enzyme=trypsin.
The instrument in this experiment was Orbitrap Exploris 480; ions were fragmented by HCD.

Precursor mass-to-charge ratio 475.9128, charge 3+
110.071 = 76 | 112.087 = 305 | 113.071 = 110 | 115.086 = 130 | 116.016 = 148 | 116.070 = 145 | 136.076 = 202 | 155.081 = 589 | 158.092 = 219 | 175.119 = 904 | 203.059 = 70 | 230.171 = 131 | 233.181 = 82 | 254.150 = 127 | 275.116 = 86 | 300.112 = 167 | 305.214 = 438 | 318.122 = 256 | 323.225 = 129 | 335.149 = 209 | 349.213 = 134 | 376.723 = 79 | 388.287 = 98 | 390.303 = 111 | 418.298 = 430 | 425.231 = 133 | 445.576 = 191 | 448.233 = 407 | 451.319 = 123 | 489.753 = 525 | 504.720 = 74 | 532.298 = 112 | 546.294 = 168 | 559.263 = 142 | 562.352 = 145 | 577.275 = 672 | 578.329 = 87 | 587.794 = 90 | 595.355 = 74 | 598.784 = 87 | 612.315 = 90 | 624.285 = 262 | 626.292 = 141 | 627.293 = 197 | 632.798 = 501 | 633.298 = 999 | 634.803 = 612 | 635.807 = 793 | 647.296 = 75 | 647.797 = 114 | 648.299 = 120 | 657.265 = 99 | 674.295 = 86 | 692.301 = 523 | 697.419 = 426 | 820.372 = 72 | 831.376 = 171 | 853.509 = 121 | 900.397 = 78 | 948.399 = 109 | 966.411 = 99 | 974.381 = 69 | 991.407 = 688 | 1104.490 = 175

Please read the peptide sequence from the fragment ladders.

Precursor record: m/z 475.9128 | charge 3+ | neutral mass 1424.717 Da.

The y series is read from the C-terminus and starts from water plus a proton (19.018):
y1 175.119: +156.101 = R
y2 335.149: +160.030 = C(+57.02)
y3 448.233: +113.084 = L/I
y4 577.275: +129.042 = E
y5 692.301: +115.026 = D
Whole peptide (MH+) minus the last y ion: 733.42 = residues left unassigned

For the b series, read from the N-terminus and start from a proton (1.007):
b1 418.298: +417.291 = L/I with the terminal +304.21
b2 578.329: +160.031 = C(+57.02)

Across the two ladders, b 578.329 to the complement of y 692.301: 156.10 = R

[TMTpro]-LC[Carbamidomethyl]RDELC[Carbamidomethyl]R, calculated mass 1424.719 Da, is the peptide that was matched. Note that the steps do not separate L from I.

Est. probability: 99%
Assignments: 175.119 -> y1; 335.149 -> y2; 448.233 -> y3; 577.275 -> y4; 692.301 -> y5; 504.720 -> y7(2+); 418.298 -> b1; 578.329 -> b2; 425.231 -> b4(2+); 489.753 -> b5(2+); 546.294 -> b6(2+); 158.092 -> y1-NH3; 318.122 -> y2-NH3; 559.263 -> y4-H2O; 674.295 -> y5-H2O; 831.376 -> y6-NH3; 991.407 -> y7-NH3; 390.303 -> a1; 112.087 -> immonium R-NH3; 305.214 -> intact tag